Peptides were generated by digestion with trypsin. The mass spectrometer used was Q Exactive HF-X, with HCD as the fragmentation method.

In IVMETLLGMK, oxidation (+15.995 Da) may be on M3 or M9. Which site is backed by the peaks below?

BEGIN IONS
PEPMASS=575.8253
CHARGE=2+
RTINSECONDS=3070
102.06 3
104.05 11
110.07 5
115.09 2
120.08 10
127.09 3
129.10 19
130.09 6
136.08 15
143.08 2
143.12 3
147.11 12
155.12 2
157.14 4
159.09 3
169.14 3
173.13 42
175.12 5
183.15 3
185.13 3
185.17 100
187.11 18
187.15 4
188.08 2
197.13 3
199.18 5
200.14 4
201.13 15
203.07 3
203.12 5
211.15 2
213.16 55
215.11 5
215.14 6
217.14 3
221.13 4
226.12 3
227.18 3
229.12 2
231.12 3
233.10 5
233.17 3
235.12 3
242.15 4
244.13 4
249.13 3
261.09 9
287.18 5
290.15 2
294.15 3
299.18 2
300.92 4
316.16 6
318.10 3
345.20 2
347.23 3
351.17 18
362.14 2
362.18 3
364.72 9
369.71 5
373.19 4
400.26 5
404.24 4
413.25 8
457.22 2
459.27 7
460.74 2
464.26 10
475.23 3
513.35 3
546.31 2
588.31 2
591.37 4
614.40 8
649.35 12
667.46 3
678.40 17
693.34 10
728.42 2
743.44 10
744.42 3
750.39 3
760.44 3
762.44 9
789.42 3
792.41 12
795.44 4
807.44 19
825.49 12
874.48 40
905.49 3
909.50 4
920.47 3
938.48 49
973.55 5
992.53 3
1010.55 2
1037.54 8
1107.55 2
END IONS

It is on M9, making the peptide IVMETLLGM(ox)K. What is seen for y3 at 351.17, y6 at 678.40 and y7 at 807.44 fits M9 and does not fit M3.

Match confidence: confident, 99%
Peak identities: 147.11: y1 +K | 294.15: y2 +M(ox) | 351.17: y3 +G | 464.26: y4 +L | 678.40: y6 +TL | 807.44: y7 +E | 938.48: y8 +M | 1037.54: y9 +V | 213.16: b2 +IV | 129.10: y1-H2O | 130.09: y1-NH3 | 287.18: y3-CH4SO | 400.26: y4-CH4SO | 513.35: y5-CH4SO | 614.40: y6-CH4SO | 743.44: y7-CH4SO | 789.42: y7-H2O | 874.48: y8-CH4SO | 920.47: y8-H2O | 460.74: y8-H2O++ | 973.55: y9-CH4SO | 185.17: a2 | 475.23: int. METL | 102.06: imm(E) | 104.05: imm(M)